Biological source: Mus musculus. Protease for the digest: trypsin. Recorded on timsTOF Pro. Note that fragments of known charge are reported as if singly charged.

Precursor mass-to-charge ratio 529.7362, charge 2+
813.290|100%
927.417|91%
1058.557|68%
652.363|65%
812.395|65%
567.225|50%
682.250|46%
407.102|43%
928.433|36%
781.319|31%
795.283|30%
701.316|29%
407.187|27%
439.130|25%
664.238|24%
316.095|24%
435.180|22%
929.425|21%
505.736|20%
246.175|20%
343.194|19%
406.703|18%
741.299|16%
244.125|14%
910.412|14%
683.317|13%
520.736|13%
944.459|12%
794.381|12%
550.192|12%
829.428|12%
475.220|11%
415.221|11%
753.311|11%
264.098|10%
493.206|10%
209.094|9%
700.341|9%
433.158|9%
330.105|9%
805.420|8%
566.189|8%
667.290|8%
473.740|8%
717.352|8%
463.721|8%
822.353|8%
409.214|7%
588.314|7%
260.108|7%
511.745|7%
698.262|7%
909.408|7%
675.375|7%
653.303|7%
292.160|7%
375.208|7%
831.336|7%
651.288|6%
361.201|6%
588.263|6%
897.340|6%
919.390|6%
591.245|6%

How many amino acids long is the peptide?
It has 8 residues.

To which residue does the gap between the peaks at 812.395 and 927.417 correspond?
Spacing 115.022 -> aspartate (D), residue mass 115.027.

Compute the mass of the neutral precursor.
From (m/z − 1.00728) × 2 we get 1057.458 Da.

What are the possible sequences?
* MDC[+57.0215]YKDVK: very strong

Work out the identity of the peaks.
813.290 b6
927.417 y7
652.363 y5
812.395 y6
567.225 int(DC[+57.0215]YK)
407.102 b3
795.283 b6-18
439.130 int(DC[+57.0215]Y)
343.194 y3-18
406.703 y6^2
910.412 y7-17
520.736 precursor-18^2
794.381 y6-18
698.262 b5
909.408 y7-18

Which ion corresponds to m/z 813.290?
m/z 813.290 represents b6, namely the first 6 residues (MDCYKD), charge 1+.